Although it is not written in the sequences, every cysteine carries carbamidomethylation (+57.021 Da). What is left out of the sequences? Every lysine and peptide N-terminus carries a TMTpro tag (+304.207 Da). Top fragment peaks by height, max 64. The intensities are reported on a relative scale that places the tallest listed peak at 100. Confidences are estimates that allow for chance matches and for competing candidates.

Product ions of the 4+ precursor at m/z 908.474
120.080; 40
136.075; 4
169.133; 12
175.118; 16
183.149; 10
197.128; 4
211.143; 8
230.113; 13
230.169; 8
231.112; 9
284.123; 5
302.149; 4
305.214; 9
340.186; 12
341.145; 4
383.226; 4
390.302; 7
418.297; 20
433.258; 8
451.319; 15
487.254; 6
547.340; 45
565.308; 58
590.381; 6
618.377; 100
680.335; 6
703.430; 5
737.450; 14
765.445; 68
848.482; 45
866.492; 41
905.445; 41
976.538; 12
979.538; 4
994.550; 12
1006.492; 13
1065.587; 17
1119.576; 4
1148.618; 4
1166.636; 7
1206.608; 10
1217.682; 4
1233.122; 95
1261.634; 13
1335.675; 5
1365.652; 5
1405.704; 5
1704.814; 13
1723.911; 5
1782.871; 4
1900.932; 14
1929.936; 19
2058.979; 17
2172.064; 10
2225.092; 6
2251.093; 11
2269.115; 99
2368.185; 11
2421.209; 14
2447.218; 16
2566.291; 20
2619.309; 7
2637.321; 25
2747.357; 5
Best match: LEAFTQATPVPLEFVQQAQSLTPQDYNLR with a sodium ion in place of a proton (+21.982 Da); the site is not settled
Posterior probability: 90%
Source protein: Protein PRRC1 (Prrc1, Q3UPH1)
Position in protein: 358-386
Precursor neutral mass: 3629.867 Da
Peak labels:
120.08 imm F
136.08 imm Y
169.13 internal-PV-28
175.12 y1
183.15 internal-PL-28
197.13 internal-PV
211.14 internal-PL
230.11 internal-TQ
305.21 tag ion
341.15 internal-PQD
390.30 a1
418.30 b1
547.34 b2
565.31 y4
590.38 a3
618.38 b3
680.34 y5
737.45 a4
765.45 b4
848.48 b5-18
866.49 b5
905.45 y7
976.54 b6-18
994.55 b6
1006.49 y8
1065.59 b7
1119.58 y9
1148.62 b8-18
1166.64 b8
1206.61 y10
1233.12 y21^2
1405.70 y12
1723.91 b13
2058.98 y17
2172.06 y18
2251.09 y19-18
2269.12 y19
2368.19 y20
2447.22 y21-18
2566.29 y22
2619.31 y23-18
2637.32 y23
2747.36 y24-18

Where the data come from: Material from Mus musculus was analysed. Conditions of this sample: material: chondrocytes; extract: total protein (unenriched); fraction: 12. Digest: trypsin. Spectra from Orbitrap Fusion Lumos.